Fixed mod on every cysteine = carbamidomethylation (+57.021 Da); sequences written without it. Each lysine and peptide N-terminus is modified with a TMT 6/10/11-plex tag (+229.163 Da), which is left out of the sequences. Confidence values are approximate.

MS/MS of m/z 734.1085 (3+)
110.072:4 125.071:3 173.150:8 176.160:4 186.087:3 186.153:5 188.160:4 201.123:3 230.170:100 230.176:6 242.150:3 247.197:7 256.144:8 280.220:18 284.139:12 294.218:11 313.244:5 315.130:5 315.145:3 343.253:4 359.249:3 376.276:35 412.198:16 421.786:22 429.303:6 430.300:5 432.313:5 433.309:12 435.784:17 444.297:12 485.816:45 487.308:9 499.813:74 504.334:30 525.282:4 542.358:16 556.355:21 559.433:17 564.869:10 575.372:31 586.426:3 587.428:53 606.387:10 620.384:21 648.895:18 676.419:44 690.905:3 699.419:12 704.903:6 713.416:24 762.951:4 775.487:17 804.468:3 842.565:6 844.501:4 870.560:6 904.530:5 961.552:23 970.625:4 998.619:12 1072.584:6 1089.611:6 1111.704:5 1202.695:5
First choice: KPWQLQGEVTAQK
Estimated confidence: near certain
Formula: C92[13C]12H169N22[15N]3O26; Calculated monoisotopic mass: 2199.2984 Da; Error: +2.4 ppm; Share of listed intensity explained: 74%; Residues whose order the peaks leave open: P2-W3
Interpreted peaks:
  230.170 cleaved tag
  499.813 b4^2
  587.428 b1
  676.419 y4
  376.276 y1
  575.372 y3
  504.334 y2
  713.416 b8^2
  961.552 y7
  620.384 b6^2
  556.355 b5^2
  648.895 b7^2
  435.784 b3^2
  775.487 y5
  559.433 a1
  412.198 int. PWQ
  284.139 int. PW
  998.619 b4
  294.218 b1^2
  487.308 y2-NH3
  256.144 int. PW-CO
  870.560 b3
  1089.611 y8
  842.565 a3
  1072.584 y8-NH3
  704.903 b8-NH3^2
  1202.695 y9
  904.530 y6
  315.130 int. QGE
  1111.704 b5
  525.282 int. PWQL
  762.951 b9^2
  970.625 a4
  315.145 int. WQ
  804.468 b10-H2O^2
  201.123 int. VT
  359.249 y1-NH3
  242.150 int. QL
  186.087 int. QG

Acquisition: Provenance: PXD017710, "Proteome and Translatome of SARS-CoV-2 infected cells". The analysed material came from Homo sapiens. Sample conditions: run type: fraction series; material: cells; fraction: 7. Protease used: trypsin. Precursors were fragmented using HCD; instrument: Q Exactive HF.